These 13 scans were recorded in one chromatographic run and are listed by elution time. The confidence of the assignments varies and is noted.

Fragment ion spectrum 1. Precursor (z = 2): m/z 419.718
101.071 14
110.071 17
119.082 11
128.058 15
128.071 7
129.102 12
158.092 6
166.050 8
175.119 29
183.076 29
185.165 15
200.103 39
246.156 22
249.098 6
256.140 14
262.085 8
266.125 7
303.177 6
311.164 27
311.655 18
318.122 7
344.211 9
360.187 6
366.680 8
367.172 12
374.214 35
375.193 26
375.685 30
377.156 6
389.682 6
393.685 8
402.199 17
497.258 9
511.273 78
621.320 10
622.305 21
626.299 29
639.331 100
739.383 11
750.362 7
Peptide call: AQQHQAR (prob. 0.99)
PTMs: none; Monoisotopic mass: 837.4205 Da; Species: Homo sapiens; Observed mass: 837.421 Da; Termini: one end was not made by the enzyme; Residues the ladder does not order: A1-Q2
Matched peaks: y(1) at 175.119, y(2) at 246.156, y(3) at 374.214, y(4) at 511.273, y(4)++ at 256.140, y(5) at 639.331, b(2) at 200.103, y(1)-NH3 at 158.092, y(5)-NH3 at 622.305, y(5)-NH3++ at 311.655, y(6)-NH3 at 750.362, y(6)-NH3++ at 375.685, b(2)-NH3 at 183.076, QH internal at 266.125, imm Q at 101.071, imm H at 110.071

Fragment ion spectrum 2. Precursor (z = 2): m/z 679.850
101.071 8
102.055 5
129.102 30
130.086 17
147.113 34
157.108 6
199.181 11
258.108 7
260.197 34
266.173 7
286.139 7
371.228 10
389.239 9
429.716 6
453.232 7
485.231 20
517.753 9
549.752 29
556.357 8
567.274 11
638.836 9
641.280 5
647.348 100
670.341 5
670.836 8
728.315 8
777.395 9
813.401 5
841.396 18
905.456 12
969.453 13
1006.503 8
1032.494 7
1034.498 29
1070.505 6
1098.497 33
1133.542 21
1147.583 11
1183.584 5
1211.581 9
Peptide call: RHM(ox)EASLQELK via the M+1 peak (prob. 0.98)
PTMs: oxidation on M3; Monoisotopic mass: 1356.6820 Da; Species: Homo sapiens; Observed mass: 1357.685 Da (M+1 peak); Residues the ladder does not order: R1-A5
Matched peaks: y(1) at 147.113, y(2) at 260.197, y(3) at 389.239, b(5) at 641.280, b(6) at 728.315, b(7) at 841.396, b(8) at 969.453, b(8)++ at 485.231, b(9) at 1098.497, b(9)++ at 549.752, b(10) at 1211.581, y(1)-H2O at 129.102, y(1)-NH3 at 130.086, y(3)-H2O at 371.228, y(10)-H2O at 1183.584, b(7)-CH4SO at 777.395, b(8)-CH4SO at 905.456, b(9)-CH4SO at 1034.498, b(10)-CH4SO at 1147.583, a(2) at 266.173, a(7) at 813.401, a(9) at 1070.505, parent-CH4SO++ at 647.348, parent-H2O++ at 670.341, parent-NH3++ at 670.836, QE internal at 258.108, imm Q at 101.071, imm E at 102.055

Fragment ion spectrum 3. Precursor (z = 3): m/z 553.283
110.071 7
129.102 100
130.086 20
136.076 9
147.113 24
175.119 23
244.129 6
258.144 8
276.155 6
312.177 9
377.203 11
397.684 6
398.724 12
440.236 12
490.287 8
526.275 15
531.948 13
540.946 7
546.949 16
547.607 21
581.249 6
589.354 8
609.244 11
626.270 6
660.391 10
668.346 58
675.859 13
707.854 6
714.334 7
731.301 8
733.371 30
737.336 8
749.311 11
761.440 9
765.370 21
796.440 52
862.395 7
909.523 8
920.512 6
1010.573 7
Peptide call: KN(deam)M(ox)EQTIKDLQHR (prob. 0.99)
PTMs: deamidation on N2 and oxidation on M3; Monoisotopic mass: 1656.8254 Da; Observed mass: 1656.827 Da; Residues the ladder does not order: M3-Q5, D9-L10
Matched peaks: y(1) at 175.119, y(2) at 312.177, y(3) at 440.236, y(5) at 668.346, y(6) at 796.440, y(6)++ at 398.724, y(7) at 909.523, y(8) at 1010.573, y(11)++ at 707.854, y(12)++ at 765.370, b(2) at 244.129, b(6) at 749.311, b(7) at 862.395, y(11)-CH4SO++ at 675.859, y(12)-CH4SO++ at 733.371, b(6)-H2O at 731.301, parent-CH4SO+++ at 531.948, parent-NH3+++ at 547.607, imm H at 110.071

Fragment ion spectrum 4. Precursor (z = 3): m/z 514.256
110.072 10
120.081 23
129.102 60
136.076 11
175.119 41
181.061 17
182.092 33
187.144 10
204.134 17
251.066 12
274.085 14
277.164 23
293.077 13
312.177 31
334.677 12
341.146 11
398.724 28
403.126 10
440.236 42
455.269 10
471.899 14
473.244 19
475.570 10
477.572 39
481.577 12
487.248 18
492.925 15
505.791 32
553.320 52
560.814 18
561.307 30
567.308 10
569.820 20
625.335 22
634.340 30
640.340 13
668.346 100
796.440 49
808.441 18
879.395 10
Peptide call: (fo)-NMEQTIKDLQHR (prob. 0.90)
PTMs: formylation on the N-terminus; Monoisotopic mass: 1539.7464 Da; Observed mass: 1539.746 Da; Residues the ladder does not order: N1-M2
Matched peaks: y(1) at 175.119, y(2) at 312.177, y(3) at 440.236, y(4) at 553.320, y(4)++ at 277.164, y(5) at 668.346, y(5)++ at 334.677, y(6) at 796.440, y(6)++ at 398.724, y(7)++ at 455.269, y(8)++ at 505.791, y(9)++ at 569.820, y(10)++ at 634.340, b(2) at 274.085, b(3) at 403.126, y(9)-H2O++ at 560.814, y(9)-NH3++ at 561.307, y(10)-H2O++ at 625.335, imm H at 110.072

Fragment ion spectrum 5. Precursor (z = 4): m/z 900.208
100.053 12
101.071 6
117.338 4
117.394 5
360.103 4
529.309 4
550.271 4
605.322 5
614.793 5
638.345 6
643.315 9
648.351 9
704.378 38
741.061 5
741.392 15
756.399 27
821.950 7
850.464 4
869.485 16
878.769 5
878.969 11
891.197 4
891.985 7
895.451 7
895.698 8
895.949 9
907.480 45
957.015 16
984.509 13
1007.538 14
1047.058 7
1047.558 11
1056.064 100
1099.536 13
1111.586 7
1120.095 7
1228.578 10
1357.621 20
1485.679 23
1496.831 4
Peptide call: GAGRETAILDDEEQPTVGGGPHLGVYPGHRPGLSR via the M+2 peak (prob. 0.90)
PTMs: none; Monoisotopic mass: 3594.7928 Da; Species: Homo sapiens; Observed mass: 3596.803 Da (M+2 peak); Residues the ladder does not order: G1-A7, P21-L23, G24-R30, P31-R35
Matched peaks: y(5) at 529.309, y(12)++ at 648.351, y(15)++ at 821.950, y(16)++ at 850.464, y(17)++ at 878.969, y(18)++ at 907.480, y(18)+++ at 605.322, y(19)++ at 957.015, y(19)+++ at 638.345, y(20)++ at 1007.538, y(21)++ at 1056.064, y(21)+++ at 704.378, y(22)++ at 1120.095, b(7) at 643.315, b(8) at 756.399, b(9) at 869.485, b(10) at 984.509, b(11) at 1099.536, b(11)++ at 550.271, b(12) at 1228.578, b(12)++ at 614.793, b(13) at 1357.621, b(14) at 1485.679, y(21)-H2O++ at 1047.058, y(21)-NH3++ at 1047.558, y(22)-NH3++ at 1111.586, a(2) at 101.071, parent-NH3++++ at 895.451, DDE internal at 360.103, parent-NH3++++ iso1 at 895.698, parent-NH3++++ iso2 at 895.949

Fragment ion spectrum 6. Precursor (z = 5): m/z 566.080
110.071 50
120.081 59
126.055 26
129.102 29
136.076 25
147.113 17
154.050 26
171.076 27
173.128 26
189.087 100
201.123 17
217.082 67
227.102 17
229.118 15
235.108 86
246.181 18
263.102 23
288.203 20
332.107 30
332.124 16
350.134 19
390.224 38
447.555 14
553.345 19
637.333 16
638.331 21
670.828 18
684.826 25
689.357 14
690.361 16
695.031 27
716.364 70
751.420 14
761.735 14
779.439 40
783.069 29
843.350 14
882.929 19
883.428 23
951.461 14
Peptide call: SEDFSLPAYM(ox)DRRDHPLPEVAHVK via the M+1 peak (prob. 0.80)
Observed mass: 2825.364 Da (M+1 peak)
Matched peaks: y(1) at 147.113, y(2) at 246.181, y(5) at 553.345, y(7) at 779.439, y(7)++ at 390.224, y(18)+++ at 716.364, y(20)+++ at 783.069, b(2) at 217.082, b(3) at 332.107, y(1)-H2O at 129.102, a(2) at 189.087, SL-CO internal at 173.128, SL internal at 201.123, PE internal at 227.102, EV internal at 229.118, FS internal at 235.108, DF internal at 263.102, DFS-H2O internal at 332.124, DFS internal at 350.134, imm H at 110.071, imm F at 120.081, imm Y at 136.076

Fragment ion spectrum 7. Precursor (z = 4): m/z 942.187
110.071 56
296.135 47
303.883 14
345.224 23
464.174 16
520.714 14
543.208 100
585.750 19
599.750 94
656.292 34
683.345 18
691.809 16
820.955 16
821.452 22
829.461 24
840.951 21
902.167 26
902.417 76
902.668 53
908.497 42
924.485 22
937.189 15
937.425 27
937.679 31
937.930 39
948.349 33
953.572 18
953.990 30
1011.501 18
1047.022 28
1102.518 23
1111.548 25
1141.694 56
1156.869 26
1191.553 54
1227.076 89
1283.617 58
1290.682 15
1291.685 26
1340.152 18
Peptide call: TGHYEC(cam)AEHLIAC(cam)EADLNAKDREGDTPLHDAVR via the M+2 peak (prob. 0.90)
PTMs: carbamidomethylation on C6 and carbamidomethylation on C13; Monoisotopic mass: 3762.7115 Da; Species: Homo sapiens; Observed mass: 3764.719 Da (M+2 peak); Residues the ladder does not order: T1-G2, E5-E8, L17-D21, R22-D25, T26-D30, A31-R33
Matched peaks: y(3) at 345.224, y(8) at 908.497, y(12)++ at 683.345, y(17)++ at 953.990, y(18)++ at 1011.501, y(19)++ at 1047.022, y(20)++ at 1111.548, y(21)++ at 1191.553, y(22)++ at 1227.076, y(23)++ at 1283.617, y(24)++ at 1340.152, y(29)+++ at 1102.518, y(30)+++ at 1156.869, y(31)++++ at 902.167, b(3) at 296.135, b(8) at 948.349, b(9)++ at 543.208, b(10)++ at 599.750, b(11)++ at 656.292, b(12)++ at 691.809, parent-H2O++++ at 937.189, parent-NH3++++ at 937.425, imm H at 110.071, y(31)++++ iso1 at 902.417, y(31)++++ iso2 at 902.668, parent-NH3++++ iso1 at 937.679, parent-NH3++++ iso2 at 937.930

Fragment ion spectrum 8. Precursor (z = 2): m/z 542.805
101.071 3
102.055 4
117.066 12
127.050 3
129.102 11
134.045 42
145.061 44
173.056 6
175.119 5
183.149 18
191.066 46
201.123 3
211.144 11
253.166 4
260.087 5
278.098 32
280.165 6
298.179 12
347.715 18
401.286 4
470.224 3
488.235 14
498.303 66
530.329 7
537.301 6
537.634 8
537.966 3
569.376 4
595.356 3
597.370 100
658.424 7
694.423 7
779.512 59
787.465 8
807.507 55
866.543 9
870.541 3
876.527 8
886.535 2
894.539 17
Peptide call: LRLDVPISGD (prob. 0.99)
PTMs: none; Monoisotopic mass: 1083.5924 Da; Species: Homo sapiens; Observed mass: 1083.595 Da; Termini: one end was not made by the enzyme; Residues the ladder does not order: L1-D4
Matched peaks: y(1) at 134.045, y(2) at 191.066, y(3) at 278.098, y(5) at 488.235, b(4) at 498.303, b(5) at 597.370, b(6) at 694.423, b(6)++ at 347.715, b(7) at 807.507, b(8) at 894.539, y(2)-H2O at 173.056, y(3)-H2O at 260.087, y(5)-H2O at 470.224, b(2)-NH3 at 253.166, b(8)-H2O at 876.527, a(5) at 569.376, a(7) at 779.512, a(8) at 866.543, SG-CO internal at 117.066, SG-H2O internal at 127.050, SG internal at 145.061, PI-CO internal at 183.149, IS internal at 201.123, PI internal at 211.144

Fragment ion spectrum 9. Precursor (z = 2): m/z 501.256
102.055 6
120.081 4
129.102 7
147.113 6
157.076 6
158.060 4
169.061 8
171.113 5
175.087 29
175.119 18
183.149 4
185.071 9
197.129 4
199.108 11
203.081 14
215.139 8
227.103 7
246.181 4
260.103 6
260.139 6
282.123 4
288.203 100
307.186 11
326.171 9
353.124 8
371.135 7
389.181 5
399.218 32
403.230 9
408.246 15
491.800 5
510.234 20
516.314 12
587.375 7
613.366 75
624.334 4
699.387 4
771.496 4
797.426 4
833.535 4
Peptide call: EGW(ox)PLDIR (prob. 0.75)
Observed mass: 1000.497 Da
Matched peaks: y(1) at 175.119, y(2) at 288.203, y(3) at 403.230, y(4) at 516.314, y(5) at 613.366, y(5)++ at 307.186, y(6)-H2O at 797.426, y(6)-H2O++ at 399.218, b(2)-H2O at 169.061, b(3)-H2O at 371.135, a(1) at 102.055, GW(ox) internal at 260.103, PLD internal at 326.171

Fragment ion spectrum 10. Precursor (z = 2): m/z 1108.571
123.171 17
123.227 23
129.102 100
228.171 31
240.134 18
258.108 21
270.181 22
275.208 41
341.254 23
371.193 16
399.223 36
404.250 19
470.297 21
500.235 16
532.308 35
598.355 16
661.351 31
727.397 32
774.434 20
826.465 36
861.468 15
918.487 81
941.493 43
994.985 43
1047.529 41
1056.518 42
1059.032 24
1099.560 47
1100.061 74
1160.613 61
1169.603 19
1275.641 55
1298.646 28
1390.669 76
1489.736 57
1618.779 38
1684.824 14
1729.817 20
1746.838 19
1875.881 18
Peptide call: VKLEQQ(deam)VDDLEGSLEQEKK (prob. 0.99)
PTMs: deamidation on Q6; Monoisotopic mass: 2215.1220 Da; Observed mass: 2215.127 Da; Residues the ladder does not order: none
Matched peaks: y(2) at 275.208, y(3) at 404.250, y(4) at 532.308, y(5) at 661.351, y(6) at 774.434, y(7) at 861.468, y(8) at 918.487, y(9) at 1047.529, y(10) at 1160.613, y(11) at 1275.641, y(12) at 1390.669, y(13) at 1489.736, y(14) at 1618.779, y(15) at 1746.838, y(16) at 1875.881, y(17)++ at 994.985, y(18)++ at 1059.032, b(2) at 228.171, b(3) at 341.254, b(4) at 470.297, b(5) at 598.355, b(6) at 727.397, b(7) at 826.465, b(8) at 941.493, b(9) at 1056.518, b(10) at 1169.603, b(11) at 1298.646, b(15) at 1684.824, y(1)-H2O at 129.102, y(15)-NH3 at 1729.817, parent-H2O++ at 1099.560, parent-NH3++ at 1100.061, EQ internal at 258.108, LEQ internal at 371.193, LEQQ(deam) internal at 500.235

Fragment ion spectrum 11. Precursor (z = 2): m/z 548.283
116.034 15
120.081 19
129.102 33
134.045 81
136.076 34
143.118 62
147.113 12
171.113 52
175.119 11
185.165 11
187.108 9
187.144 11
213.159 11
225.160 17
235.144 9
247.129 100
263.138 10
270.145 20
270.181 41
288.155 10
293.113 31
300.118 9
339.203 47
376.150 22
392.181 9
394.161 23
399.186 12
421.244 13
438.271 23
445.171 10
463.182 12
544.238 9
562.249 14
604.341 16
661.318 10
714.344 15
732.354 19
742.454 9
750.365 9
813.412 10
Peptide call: GLVYETSVLD (prob. 0.99)
PTMs: none; Monoisotopic mass: 1094.5496 Da; Species: Homo sapiens; Observed mass: 1094.551 Da; Termini: one end was not made by the enzyme; Residues the ladder does not order: G1-L2, Y4-S7
Matched peaks: y(1) at 134.045, y(2) at 247.129, b(2) at 171.113, b(3) at 270.181, b(7) at 750.365, y(1)-H2O at 116.034, b(7)-H2O at 732.354, a(2) at 143.118, LV-CO internal at 185.165, SV internal at 187.108, LV internal at 213.159, VY-CO internal at 235.144, VY internal at 263.138, TSV-H2O internal at 270.145, TSV internal at 288.155, YE internal at 293.113, YET-H2O internal at 376.150, VYE internal at 392.181, YET internal at 394.161, imm Y at 136.076

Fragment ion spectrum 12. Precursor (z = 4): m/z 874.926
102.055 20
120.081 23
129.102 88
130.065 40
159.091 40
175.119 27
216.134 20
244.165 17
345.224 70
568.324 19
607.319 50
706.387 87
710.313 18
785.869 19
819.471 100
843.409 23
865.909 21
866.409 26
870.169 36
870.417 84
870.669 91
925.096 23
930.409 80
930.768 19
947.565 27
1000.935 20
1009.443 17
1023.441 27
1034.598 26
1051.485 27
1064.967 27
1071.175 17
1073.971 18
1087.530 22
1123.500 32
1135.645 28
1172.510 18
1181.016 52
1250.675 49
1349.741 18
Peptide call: QRPYGSHRETQTEC(cam)EWTVDTSKLVFDGLR via the M+1 peak (prob. 0.99)
PTMs: carbamidomethylation on C14; Monoisotopic mass: 3494.6637 Da; Species: Homo sapiens; Observed mass: 3495.675 Da (M+1 peak); Residues the ladder does not order: Q1-R2, P3-E13, C14-E15, F25-D26, G27-L28
Matched peaks: y(1) at 175.119, y(3) at 345.224, y(5) at 607.319, y(6) at 706.387, y(7) at 819.471, y(8) at 947.565, y(9) at 1034.598, y(10) at 1135.645, y(10)++ at 568.324, y(11) at 1250.675, y(12) at 1349.741, y(27)+++ at 1071.175, b(13)++ at 785.869, b(15)++ at 930.409, b(16)++ at 1023.441, b(17)++ at 1073.971, b(18)++ at 1123.500, b(19)++ at 1181.016, b(23)+++ at 930.768, b(17)-H2O++ at 1064.967, b(19)-NH3++ at 1172.510, parent-H2O++++ at 870.169, parent-NH3++++ at 870.417, SK internal at 216.134, imm E at 102.055, imm F at 120.081, imm W at 159.091, parent-NH3++++ iso1 at 870.669

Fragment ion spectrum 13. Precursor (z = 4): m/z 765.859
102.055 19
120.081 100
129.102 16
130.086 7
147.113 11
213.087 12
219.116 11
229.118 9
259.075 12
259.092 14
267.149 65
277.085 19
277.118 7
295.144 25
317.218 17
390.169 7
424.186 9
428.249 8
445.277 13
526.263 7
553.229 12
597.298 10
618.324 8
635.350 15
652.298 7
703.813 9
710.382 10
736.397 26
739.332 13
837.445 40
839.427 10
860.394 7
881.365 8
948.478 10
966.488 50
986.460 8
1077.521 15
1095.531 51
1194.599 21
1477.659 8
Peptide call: FFEEVNDPAKNDALEM(ox)VEETTW(kyn)QGLK (prob. 0.90)
PTMs: oxidation on M16 and oxidation to kynurenine on W22; Monoisotopic mass: 3059.4070 Da; Species: Homo sapiens; Observed mass: 3059.407 Da; Residues the ladder does not order: N6-D7, P8-D12, L14-E15, G24-L25
Matched peaks: y(1) at 147.113, y(3) at 317.218, y(4) at 445.277, y(5) at 635.350, y(6) at 736.397, y(7) at 837.445, y(8) at 966.488, y(9) at 1095.531, y(10) at 1194.599, b(2) at 295.144, b(3) at 424.186, b(4) at 553.229, b(5) at 652.298, b(7) at 881.365, b(12)++ at 703.813, b(13) at 1477.659, b(13)++ at 739.332, b(15)++ at 860.394, y(1)-H2O at 129.102, y(1)-NH3 at 130.086, y(4)-NH3 at 428.249, y(5)-NH3 at 618.324, y(8)-H2O at 948.478, y(9)-H2O at 1077.521, a(2) at 267.149, DP internal at 213.087, EV internal at 229.118, EM(ox)-H2O internal at 259.075, EE internal at 259.092, EM(ox) internal at 277.085, FE internal at 277.118, LEM(ox) internal at 390.169, PAKND internal at 526.263, PAKNDA internal at 597.298, imm E at 102.055, imm F at 120.081

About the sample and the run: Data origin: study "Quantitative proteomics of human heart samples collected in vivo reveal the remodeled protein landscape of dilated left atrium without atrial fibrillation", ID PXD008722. Species sampled: Homo sapiens. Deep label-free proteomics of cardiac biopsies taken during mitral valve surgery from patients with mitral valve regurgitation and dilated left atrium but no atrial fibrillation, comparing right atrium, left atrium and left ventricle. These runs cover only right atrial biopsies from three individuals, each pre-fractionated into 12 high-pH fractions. Enzymatic digestion was performed using trypsin. Run on Q Exactive, fragmented with HCD.